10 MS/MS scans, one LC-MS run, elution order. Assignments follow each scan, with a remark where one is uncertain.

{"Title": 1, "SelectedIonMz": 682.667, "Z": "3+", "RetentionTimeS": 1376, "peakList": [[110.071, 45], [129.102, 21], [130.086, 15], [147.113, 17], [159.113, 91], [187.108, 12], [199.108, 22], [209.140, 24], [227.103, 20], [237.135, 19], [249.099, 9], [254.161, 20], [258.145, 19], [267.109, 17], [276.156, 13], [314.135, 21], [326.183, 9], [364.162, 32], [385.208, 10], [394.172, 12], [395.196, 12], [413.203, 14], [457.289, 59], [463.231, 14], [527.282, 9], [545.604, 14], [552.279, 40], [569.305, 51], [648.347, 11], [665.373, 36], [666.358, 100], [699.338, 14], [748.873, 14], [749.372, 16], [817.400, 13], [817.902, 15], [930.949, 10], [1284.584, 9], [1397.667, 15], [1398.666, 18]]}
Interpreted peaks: {"147.113": "y1 +K", "276.156": "y2 +E", "1284.584": "y10", "1397.667": "y11 +I", "699.338": "y11^2", "748.873": "y12^2 +V", "817.400": "y13^2 +H", "187.108": "b2 +SV", "413.203": "b4 +PE", "129.102": "y1-H2O", "130.086": "y1-NH3", "258.145": "y2-H2O", "395.196": "b4-H2O", "159.113": "a2", "385.208": "a4", "364.162": "internal-PEH", "463.231": "internal-VPEH", "110.071": "immonium H", "749.372": "y12^2 iso1", "817.902": "y13^2 iso1", "1398.666": "y11 iso1"}
Sequence: SVPEHVIEQHREEAEEK
Estimated probability: 0.90
Close rivals: none found
Modified residues: none; Elemental formula: C86H136N26O32; Cleavages seen: 7 of 16; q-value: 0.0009; Cleavage: one end was not made by the enzyme

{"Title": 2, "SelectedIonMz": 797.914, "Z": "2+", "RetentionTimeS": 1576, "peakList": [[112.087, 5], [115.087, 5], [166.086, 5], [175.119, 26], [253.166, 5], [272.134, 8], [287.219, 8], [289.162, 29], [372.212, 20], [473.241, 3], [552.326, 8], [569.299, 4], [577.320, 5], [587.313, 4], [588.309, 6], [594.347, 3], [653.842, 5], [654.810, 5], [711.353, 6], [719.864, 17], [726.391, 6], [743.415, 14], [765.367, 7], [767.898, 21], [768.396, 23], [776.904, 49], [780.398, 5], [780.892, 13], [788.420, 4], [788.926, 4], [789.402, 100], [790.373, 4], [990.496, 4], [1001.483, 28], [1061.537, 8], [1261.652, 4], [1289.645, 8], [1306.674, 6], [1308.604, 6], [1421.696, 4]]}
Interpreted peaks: {"175.119": "y1 +R", "289.162": "y2 +N", "588.309": "y5 +AVE", "1001.483": "y9", "594.347": "b5", "1306.674": "b12", "653.842": "b12^2", "272.134": "y2-NH3", "1308.604": "y12-NH3", "654.810": "y12-NH3^2", "253.166": "b2-NH3", "577.320": "b5-NH3", "788.420": "b7-NH3", "990.496": "b9-NH3", "1061.537": "b10-NH3", "1289.645": "b12-NH3", "789.402": "parent-NH3^2", "112.087": "immonium R-NH3"}
Sequence: LRD[Dehydrated]ARPNMAAVENR
Estimated probability: 0.40
Close rivals: none found

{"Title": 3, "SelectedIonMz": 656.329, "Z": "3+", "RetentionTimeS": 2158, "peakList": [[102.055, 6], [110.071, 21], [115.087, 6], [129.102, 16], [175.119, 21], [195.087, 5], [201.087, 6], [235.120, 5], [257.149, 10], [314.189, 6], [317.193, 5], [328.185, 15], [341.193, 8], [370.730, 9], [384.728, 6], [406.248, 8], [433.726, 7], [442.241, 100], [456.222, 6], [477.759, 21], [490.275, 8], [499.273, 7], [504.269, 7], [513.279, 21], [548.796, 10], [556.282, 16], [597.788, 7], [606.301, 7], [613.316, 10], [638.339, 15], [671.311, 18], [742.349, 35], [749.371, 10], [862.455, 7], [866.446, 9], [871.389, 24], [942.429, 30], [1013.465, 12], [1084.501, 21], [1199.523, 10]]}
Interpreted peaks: {"175.119": "y1 +R", "317.193": "y3 +AA", "556.282": "y6 +D[Dehydrated]AA", "671.311": "y7 +D", "742.349": "y8 +A", "871.389": "y9 +E", "942.429": "y10 +A", "1013.465": "y11 +A", "1084.501": "y12 +A", "1199.523": "y13 +D", "257.149": "b4^2", "328.185": "b6^2 +AA", "384.728": "b7^2 +I", "442.241": "b8^2 +D", "477.759": "b9^2 +A", "513.279": "b10^2 +A", "548.796": "b11^2 +A", "613.316": "b12^2 +E", "638.339": "b6-NH3", "866.446": "b8-NH3", "433.726": "b8-NH3^2", "504.269": "b10-H2O^2", "201.087": "internal-AE", "102.055": "immonium E"}
Sequence: RRAEAAIDAAAEADD[Dehydrated]AAAAR
Estimated probability: 0.85
Close rivals: none found
Modified residues: dehydration on D15; Elemental formula: C79H131N29O30; Cleavages seen: 12 of 19; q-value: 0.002

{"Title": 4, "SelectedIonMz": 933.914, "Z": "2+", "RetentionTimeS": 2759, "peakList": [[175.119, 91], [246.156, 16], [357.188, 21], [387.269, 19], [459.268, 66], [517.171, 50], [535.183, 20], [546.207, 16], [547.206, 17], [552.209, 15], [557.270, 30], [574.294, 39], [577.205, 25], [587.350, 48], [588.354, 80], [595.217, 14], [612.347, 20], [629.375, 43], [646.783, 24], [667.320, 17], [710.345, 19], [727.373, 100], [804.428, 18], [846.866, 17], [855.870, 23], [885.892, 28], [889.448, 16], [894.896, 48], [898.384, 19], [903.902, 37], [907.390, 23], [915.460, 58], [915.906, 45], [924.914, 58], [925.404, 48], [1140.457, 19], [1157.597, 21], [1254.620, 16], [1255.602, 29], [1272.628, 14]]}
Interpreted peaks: {"175.119": "y1 +R", "246.156": "y2 +A", "459.268": "y5 +AAA", "574.294": "y6 +D", "1140.457": "y12", "855.870": "y18^2", "357.188": "b3 +RAE", "612.347": "b6 +AAI", "727.373": "b7 +D", "846.866": "b18^2", "557.270": "y6-NH3", "710.345": "b7-NH3", "924.914": "parent-H2O^2", "925.404": "parent-NH3^2"}
Sequence: RAEAAIDAAAEADDAAAAR with a calcium ion in place of two protons (+37.947 Da) (unlocalised)
Estimated probability: 0.40
Close rivals: none found

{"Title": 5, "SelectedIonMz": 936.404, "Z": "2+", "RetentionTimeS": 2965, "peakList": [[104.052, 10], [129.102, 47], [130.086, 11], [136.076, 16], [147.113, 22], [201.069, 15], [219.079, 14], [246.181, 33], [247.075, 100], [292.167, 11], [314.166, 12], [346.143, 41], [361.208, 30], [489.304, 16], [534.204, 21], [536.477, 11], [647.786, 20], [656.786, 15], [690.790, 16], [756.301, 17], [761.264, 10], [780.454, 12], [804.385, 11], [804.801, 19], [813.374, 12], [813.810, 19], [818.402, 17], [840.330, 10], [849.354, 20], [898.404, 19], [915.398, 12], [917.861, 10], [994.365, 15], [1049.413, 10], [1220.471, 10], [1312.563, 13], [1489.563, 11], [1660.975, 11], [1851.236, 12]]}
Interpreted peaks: {"147.113": "y1 +K", "246.181": "y2 +V", "361.208": "y3 +D", "489.304": "y4 +K", "780.454": "y6 +KY", "1312.563": "y10", "656.786": "y10^2", "813.374": "y13^2 +VVD", "247.075": "b2 +MD", "346.143": "b3 +V", "756.301": "b12^2", "813.810": "b13^2 +D", "129.102": "y1-H2O", "130.086": "y1-NH3", "647.786": "y10-H2O^2", "804.801": "b13-H2O^2", "219.079": "a2", "292.167": "internal-KY", "104.052": "immonium M", "136.076": "immonium Y"}
Sequence: MDVVDYSEDKYKDVK with a calcium ion in place of two protons (+37.947 Da) (unlocalised)
Estimated probability: 0.90
Close rivals: none found

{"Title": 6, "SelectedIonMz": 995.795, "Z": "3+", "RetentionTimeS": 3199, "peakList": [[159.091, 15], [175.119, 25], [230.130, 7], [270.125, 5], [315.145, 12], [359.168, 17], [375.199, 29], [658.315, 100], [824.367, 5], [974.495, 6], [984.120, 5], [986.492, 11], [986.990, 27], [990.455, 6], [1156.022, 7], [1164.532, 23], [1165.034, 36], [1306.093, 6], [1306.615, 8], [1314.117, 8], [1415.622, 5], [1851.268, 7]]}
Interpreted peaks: {"175.119": "y1 +R", "375.199": "y3 +AE", "658.315": "y6 +PAD", "1314.117": "y25^2", "359.168": "b3 +RSD", "1164.532": "b22^2", "1306.093": "b25^2 +PAD", "1156.022": "b22-NH3^2", "159.091": "immonium W", "1165.034": "b22^2 iso1"}
Sequence: RSDAVGTYQGRW[Oxidation]AGVSGYVEGDPADAER
Estimated probability: 0.30
Close rivals: none found

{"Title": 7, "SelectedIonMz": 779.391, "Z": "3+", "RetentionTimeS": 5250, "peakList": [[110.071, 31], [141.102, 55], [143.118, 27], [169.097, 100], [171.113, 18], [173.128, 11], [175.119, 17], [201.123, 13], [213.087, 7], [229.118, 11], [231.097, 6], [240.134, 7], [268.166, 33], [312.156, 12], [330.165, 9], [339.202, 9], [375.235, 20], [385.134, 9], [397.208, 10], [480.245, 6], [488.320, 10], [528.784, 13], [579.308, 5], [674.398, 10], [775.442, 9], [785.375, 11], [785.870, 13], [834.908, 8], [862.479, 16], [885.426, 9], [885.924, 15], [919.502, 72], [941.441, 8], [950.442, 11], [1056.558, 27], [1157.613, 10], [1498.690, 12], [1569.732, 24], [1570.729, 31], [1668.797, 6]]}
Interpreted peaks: {"175.119": "y1 +R", "375.235": "y3 +SL", "488.320": "y4 +I", "674.398": "y5 +W", "775.442": "y6 +T", "862.479": "y7 +S", "919.502": "y8 +G", "1056.558": "y9 +H", "528.784": "y9^2", "1157.613": "y10 +T", "579.308": "y10^2", "1498.690": "y13 +D[Dehydrated]DE", "1569.732": "y14 +A", "785.375": "y14^2", "1668.797": "y15 +V", "834.908": "y15^2", "885.426": "y16^2 +T", "171.113": "b2 +VA", "268.166": "b3 +P", "339.202": "b4 +A", "941.441": "y17-NH3^2", "143.118": "a2", "141.102": "internal-AP-CO", "169.097": "internal-AP", "173.128": "internal-TV-CO", "201.123": "internal-TV", "213.087": "internal-ET-H2O", "229.118": "internal-VE", "231.097": "internal-ET", "240.134": "internal-APA", "312.156": "internal-VET-H2O", "330.165": "internal-VET", "397.208": "internal-PAVE", "110.071": "immonium H", "785.870": "y14^2 iso1", "885.924": "y16^2 iso1", "1570.729": "y14 iso1"}
Sequence: VAPAVETVAD[Dehydrated]DETHGSTWISLR
Estimated probability: 0.40
Close rivals: VAPAVETVADD[Dehydrated]ETHGSTWISLR (0.40); VAPAVETVADDE[Dehydrated]THGSTWISLR (0.15)
The site of the modification is ambiguous.

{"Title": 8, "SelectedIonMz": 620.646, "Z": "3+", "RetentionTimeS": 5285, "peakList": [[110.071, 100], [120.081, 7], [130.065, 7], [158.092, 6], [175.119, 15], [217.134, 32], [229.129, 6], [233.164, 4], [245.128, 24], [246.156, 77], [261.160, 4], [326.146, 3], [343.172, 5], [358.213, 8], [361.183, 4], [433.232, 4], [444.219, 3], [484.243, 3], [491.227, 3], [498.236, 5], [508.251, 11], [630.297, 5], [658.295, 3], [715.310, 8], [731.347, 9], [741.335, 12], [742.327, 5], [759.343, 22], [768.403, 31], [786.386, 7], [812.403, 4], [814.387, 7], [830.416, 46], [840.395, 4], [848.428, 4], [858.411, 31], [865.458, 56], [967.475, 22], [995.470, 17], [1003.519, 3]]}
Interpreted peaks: {"175.119": "y1 +R", "246.156": "y2 +A", "361.183": "y3 +D", "508.251": "y4 +F", "768.403": "y6 +FL", "865.458": "y7 +P", "433.232": "y7^2", "343.172": "b3 +EGR", "658.295": "b5 +EW", "759.343": "b6 +T", "858.411": "b7 +V", "995.470": "b8 +H", "498.236": "b8^2", "158.092": "y1-NH3", "229.129": "y2-NH3", "491.227": "y4-NH3", "848.428": "y7-NH3", "326.146": "b3-NH3", "741.335": "b6-H2O", "840.395": "b7-H2O", "630.297": "a5", "731.347": "a6", "830.416": "a7", "967.475": "a8", "217.134": "internal-PF-CO", "233.164": "internal-FL-CO", "245.128": "internal-PF", "261.160": "internal-FL", "358.213": "internal-PFL", "110.071": "immonium H", "120.081": "immonium F"}
Sequence: EGREWTVHPFLFDAR
Estimated probability: 0.99
Close rivals: none found
Modified residues: none; Elemental formula: C86H122N24O23; Cleavages seen: 10 of 14; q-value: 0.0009; Cleavage: one end was not made by the enzyme

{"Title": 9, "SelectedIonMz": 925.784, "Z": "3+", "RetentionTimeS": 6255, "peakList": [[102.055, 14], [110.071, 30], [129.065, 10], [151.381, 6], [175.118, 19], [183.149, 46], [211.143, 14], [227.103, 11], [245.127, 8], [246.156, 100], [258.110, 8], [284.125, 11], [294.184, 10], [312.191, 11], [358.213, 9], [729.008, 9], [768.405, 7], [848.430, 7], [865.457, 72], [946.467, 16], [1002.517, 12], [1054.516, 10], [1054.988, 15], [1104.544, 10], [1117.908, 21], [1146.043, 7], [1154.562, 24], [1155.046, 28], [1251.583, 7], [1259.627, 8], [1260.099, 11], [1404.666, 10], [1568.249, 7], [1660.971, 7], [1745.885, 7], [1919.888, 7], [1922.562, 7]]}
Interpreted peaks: {"175.118": "y1 +R", "246.156": "y2 +A", "768.405": "y6", "865.457": "y7 +P", "1002.517": "y8 +H", "946.467": "y15^2", "1154.562": "y19^2", "1259.627": "y21^2 +PL", "129.065": "b2 +AG", "258.110": "b3 +E", "848.430": "y7-NH3", "1146.043": "y19-NH3^2", "183.149": "internal-PL-CO", "211.143": "internal-PL", "227.103": "internal-EP", "245.127": "internal-PF", "284.125": "internal-GEP", "294.184": "internal-PLT-H2O", "312.191": "internal-PLT", "358.213": "internal-PFL", "102.055": "immonium E", "110.071": "immonium H"}
Sequence: AGEPLTVTDEGREW[Dioxidation]TVHPFLFDAR
Estimated probability: 0.35
Close rivals: none found

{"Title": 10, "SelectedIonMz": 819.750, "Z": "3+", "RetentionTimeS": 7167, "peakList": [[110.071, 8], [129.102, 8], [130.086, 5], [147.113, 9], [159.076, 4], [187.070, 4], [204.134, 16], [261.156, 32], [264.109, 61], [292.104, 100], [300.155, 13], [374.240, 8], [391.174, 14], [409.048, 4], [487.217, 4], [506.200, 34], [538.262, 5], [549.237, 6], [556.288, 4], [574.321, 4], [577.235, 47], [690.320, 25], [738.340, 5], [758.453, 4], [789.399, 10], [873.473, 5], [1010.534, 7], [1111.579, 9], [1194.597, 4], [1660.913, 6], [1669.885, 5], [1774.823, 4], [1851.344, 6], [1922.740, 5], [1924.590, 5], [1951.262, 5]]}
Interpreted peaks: {"147.113": "y1 +K", "204.134": "y2 +G", "261.156": "y3 +G", "374.240": "y4 +I", "574.321": "y6 +EA", "758.453": "y8 +AI", "873.473": "y9 +D", "1010.534": "y10 +H", "1111.579": "y11 +T", "556.288": "y11^2", "292.104": "b3 +D[Dehydrated]GH", "391.174": "b4 +V", "506.200": "b5 +D", "577.235": "b6 +A", "690.320": "b7 +L", "789.399": "b8 +V", "129.102": "y1-H2O", "130.086": "y1-NH3", "264.109": "a3", "159.076": "internal-TG", "187.070": "internal-DA", "300.155": "internal-DAL", "110.071": "immonium H"}
Sequence: D[Dehydrated]GHVDALVTTGANLTHDAIEAIGGK
Estimated probability: 0.85
Close rivals: none found
Modified residues: dehydration on D1; Elemental formula: C105H169N31O37; Cleavages seen: 15 of 24; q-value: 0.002

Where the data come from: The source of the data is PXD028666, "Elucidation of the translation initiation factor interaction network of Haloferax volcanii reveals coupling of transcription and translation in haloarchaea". Sampled organism(s): Haloferax volcanii. Sample conditions: material: cytoplasmic extract, nickel affinity eluate; extract: His6-tag co-affinity isolation, tryptic digest. The digest was prepared with trypsin. Acquired on LTQ Orbitrap Velos with HCD.